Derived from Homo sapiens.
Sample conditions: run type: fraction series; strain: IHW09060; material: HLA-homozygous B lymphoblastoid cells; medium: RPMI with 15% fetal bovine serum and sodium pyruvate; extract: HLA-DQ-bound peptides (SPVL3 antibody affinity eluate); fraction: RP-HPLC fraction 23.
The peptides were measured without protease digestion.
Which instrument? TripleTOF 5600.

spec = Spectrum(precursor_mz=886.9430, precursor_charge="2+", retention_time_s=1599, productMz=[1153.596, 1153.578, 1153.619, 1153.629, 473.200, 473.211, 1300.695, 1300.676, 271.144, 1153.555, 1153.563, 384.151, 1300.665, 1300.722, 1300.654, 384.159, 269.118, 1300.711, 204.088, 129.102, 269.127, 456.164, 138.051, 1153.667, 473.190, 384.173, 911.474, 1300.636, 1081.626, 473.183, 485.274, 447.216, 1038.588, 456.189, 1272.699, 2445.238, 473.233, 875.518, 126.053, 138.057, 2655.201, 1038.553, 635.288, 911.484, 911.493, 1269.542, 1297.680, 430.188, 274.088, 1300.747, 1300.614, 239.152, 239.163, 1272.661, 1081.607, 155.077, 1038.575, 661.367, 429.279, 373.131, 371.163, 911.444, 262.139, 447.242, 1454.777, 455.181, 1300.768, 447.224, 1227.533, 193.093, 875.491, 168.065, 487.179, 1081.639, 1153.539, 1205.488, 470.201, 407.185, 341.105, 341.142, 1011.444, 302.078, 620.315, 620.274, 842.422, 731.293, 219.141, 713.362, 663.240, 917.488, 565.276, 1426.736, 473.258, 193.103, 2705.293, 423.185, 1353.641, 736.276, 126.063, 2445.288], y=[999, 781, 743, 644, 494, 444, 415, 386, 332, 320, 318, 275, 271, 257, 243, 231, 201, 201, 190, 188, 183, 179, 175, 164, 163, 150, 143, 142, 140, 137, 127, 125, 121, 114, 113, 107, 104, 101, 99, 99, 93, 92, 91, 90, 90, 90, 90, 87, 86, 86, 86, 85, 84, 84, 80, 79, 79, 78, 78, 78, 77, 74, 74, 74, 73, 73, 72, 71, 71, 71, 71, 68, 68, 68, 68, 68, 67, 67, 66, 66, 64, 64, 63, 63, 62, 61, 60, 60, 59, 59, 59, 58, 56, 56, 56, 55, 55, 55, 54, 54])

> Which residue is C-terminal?
The residue is alanine (A).

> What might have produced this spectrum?
1) LEYVRTLYDFPGNDA | 0.99

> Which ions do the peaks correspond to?
y5-H2O 455.181
y5-NH3 456.164
y5 473.200
y6 620.274
b5 661.367
b14 2+ 842.422
b7 875.491
y9 1011.444
b8 1038.553
b9 1153.596
a10 1272.661
b10 1300.654
a12 1426.736
b12 1454.777